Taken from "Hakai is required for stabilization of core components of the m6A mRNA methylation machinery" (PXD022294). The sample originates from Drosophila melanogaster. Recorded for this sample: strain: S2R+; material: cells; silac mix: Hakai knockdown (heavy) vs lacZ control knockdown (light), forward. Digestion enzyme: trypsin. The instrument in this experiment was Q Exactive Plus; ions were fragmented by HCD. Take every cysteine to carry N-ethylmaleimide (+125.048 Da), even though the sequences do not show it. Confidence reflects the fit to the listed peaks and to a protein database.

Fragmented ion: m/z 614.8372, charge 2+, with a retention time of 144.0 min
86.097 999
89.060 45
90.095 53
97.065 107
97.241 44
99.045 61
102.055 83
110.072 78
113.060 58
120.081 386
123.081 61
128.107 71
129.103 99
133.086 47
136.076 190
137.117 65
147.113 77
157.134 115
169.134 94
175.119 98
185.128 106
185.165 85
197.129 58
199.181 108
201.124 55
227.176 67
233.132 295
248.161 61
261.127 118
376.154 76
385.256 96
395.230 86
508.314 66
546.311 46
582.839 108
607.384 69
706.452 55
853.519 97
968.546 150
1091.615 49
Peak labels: [(147.113, "y_1 +K"), (248.161, "y_2 +T"), (395.230, "y_3 +F"), (508.314, "y_4 +I"), (607.384, "y_5 +V"), (706.452, "y_6 +V"), (853.519, "y_7 +F"), (968.546, "y_8 +D"), (261.127, "b_2 +M[Oxidation]L"), (376.154, "b_3 +D"), (129.103, "y_1-H2O"), (197.129, "b_2-CH4SO"), (233.132, "a_2"), (582.839, "precursor-CH4SO++"), (86.097, "imm L/I"), (120.081, "imm F")]
Sequence: M[Oxidation]LDFVVIFTK
Posterior probability: 0.99
Next best: none
Formula: C59H93N11O15S
Calculated mass: 1227.6573 Da
Precursor mass error: +2.0 ppm
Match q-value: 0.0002
Source protein: Signal recognition particle receptor subunit alpha homolog (SrpRalpha, Q9U5L1)
Protein positions: 1-10
Taxon: Drosophila melanogaster
Measured neutral mass: 1227.660 Da
Stretches of unproven order: M1-L2